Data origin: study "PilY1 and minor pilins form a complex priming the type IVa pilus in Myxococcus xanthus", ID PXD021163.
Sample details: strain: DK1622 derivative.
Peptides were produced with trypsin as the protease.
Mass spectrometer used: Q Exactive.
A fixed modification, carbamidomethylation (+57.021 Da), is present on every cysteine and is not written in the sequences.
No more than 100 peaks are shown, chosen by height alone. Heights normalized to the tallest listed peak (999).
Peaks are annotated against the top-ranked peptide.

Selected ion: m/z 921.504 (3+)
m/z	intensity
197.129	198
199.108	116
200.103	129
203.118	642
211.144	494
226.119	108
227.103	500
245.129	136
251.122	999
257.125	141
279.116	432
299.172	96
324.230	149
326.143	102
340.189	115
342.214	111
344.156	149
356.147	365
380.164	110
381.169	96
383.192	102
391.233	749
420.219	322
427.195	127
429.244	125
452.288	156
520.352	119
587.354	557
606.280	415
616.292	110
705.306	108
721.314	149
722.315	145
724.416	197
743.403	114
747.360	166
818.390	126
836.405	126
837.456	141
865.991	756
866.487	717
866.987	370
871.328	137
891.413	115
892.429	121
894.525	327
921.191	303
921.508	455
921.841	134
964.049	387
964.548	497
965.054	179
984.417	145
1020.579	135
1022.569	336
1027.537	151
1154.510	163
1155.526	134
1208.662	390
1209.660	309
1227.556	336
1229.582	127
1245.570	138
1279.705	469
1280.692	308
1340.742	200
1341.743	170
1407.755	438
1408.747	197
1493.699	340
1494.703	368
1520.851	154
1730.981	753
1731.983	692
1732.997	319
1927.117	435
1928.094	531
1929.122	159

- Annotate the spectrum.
  y3 at 391.233; y5 at 587.354; y6 at 724.416; y8 at 894.525; y9 at 1022.569; y10 at 1208.662; y11 at 1279.705; y12 at 1407.755; y13 at 1520.851; y15 at 1730.981; y15^2 at 865.991; y17 at 1927.117; y17^2 at 964.049; y18^2 at 1020.579; b2 at 279.116; b3 at 380.164; b9 at 836.405; b8-18 at 705.306; b9-18 at 818.390; a2 at 251.122; internal PV at 197.129; internal QA at 200.103; internal LP at 211.144; internal PF at 245.129; internal GGAA at 257.125; internal QAV at 299.172; internal PLI at 324.230; internal PLIQ at 452.288; internal PVPLI at 520.352; y15^2+i at 866.487; y15^2+2i at 866.987; y17^2+i at 964.548; y17^2+2i at 965.054; y10+i at 1209.660; y12+i at 1408.747; y15+i at 1731.983; y15+2i at 1732.997

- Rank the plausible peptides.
  FMTSGGAALPVPLIQAWQAVHPVPFK
Reliability: almost certain, 99%
Other candidates: none found